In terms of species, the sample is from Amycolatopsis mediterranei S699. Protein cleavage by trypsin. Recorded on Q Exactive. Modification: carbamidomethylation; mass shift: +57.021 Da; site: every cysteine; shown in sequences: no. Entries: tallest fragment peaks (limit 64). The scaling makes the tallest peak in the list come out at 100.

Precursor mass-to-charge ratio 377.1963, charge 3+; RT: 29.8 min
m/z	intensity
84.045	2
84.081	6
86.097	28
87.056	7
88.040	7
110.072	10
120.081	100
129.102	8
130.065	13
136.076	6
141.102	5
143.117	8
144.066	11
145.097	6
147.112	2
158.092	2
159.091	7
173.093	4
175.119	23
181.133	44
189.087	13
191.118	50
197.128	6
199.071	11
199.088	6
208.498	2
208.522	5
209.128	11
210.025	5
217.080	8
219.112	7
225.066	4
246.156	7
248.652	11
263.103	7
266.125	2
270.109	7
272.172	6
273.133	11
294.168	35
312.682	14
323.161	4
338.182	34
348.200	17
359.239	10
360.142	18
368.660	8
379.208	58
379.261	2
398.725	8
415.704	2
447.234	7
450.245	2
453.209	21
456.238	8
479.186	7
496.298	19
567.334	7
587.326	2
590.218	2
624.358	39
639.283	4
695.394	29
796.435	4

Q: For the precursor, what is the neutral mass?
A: The value is 1128.567 Da, the product of (m/z − 1.00728) and 3.

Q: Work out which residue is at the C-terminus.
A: It is arginine (R).

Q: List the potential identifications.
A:
#1 AFDTAGAHLAR - 0.99

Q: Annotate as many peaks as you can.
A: 86.097 imm L/I | 88.040 imm D | 110.072 imm H | 120.081 imm F | 145.097 internal TA-CO | 158.092 y1-NH3 | 173.093 internal TA | 175.119 y1 | 189.087 internal DT-CO | 191.118 a2 | 199.071 internal DT-H2O | 217.080 internal DT | 219.112 b2 | 246.156 y2 | 248.652 y4 2+ | 263.103 internal FD | 266.125 internal GAH | 312.682 y6 2+ | 348.200 y7 2+ | 359.239 y3 | 379.208 internal GAHL | 398.725 y8 2+ | 447.234 y9-H2O 2+ | 456.238 y9 2+ | 496.298 y4 | 567.334 y5 | 624.358 y6 | 695.394 y7 | 796.435 y8

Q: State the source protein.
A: Methionine--tRNA ligase (metG, A0A9R0P668), residues 442 to 452.